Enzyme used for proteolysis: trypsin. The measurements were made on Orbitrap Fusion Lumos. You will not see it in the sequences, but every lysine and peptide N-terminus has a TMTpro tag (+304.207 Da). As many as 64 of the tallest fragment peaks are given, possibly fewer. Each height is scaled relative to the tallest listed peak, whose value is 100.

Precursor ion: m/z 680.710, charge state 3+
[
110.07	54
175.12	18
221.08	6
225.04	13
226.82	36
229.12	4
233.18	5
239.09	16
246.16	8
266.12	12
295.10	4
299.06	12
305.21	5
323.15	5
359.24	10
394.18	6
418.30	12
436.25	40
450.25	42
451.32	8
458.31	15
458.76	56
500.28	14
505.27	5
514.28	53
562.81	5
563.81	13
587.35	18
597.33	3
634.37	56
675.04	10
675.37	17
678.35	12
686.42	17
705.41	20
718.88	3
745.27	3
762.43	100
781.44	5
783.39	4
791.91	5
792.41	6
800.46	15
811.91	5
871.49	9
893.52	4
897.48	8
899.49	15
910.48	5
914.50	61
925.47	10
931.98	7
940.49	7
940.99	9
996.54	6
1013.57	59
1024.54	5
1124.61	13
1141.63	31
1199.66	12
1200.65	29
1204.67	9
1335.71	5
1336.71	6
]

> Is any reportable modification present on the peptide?
No reportable modification.

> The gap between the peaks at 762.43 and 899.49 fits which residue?
Peak-to-peak difference 137.06; matches histidine (H), residue mass 137.06.

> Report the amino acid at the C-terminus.
Arginine, symbol R.

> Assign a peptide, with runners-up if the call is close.
LTDAGHQVNNVEVIAR
Match confidence: almost certain

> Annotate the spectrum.
y1 at 175.12; y2 at 246.16; y3 at 359.24; y4 at 458.31; y5 at 587.35; y6 at 686.42; y7 at 800.46; y8 at 914.50; y9 at 1013.57; y10 at 1141.63; y12 at 1335.71; y15++ at 811.91; b1 at 418.30; b3 at 634.37; b4 at 705.41; b5 at 762.43; b6 at 899.49; b6++ at 450.25; b7++ at 514.28; b8++ at 563.81; b12++ at 791.91; y8-NH3 at 897.48; y9-NH3 at 996.54; y10-NH3 at 1124.61; b7-H2O++ at 505.27; b11-NH3++ at 718.88; b12-NH3++ at 783.39; a6 at 871.49; p-NH3+++ at 675.04; int(VE) at 229.12; int(HQ) at 266.12; int(GHQ) at 323.15; int(AGHQ) at 394.18; imm. H at 110.07; cleaved tag at 305.21; p-NH3+++ M+1 at 675.37; b12++ M+1 at 792.41; y12 M+1 at 1336.71

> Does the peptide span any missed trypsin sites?
None were missed.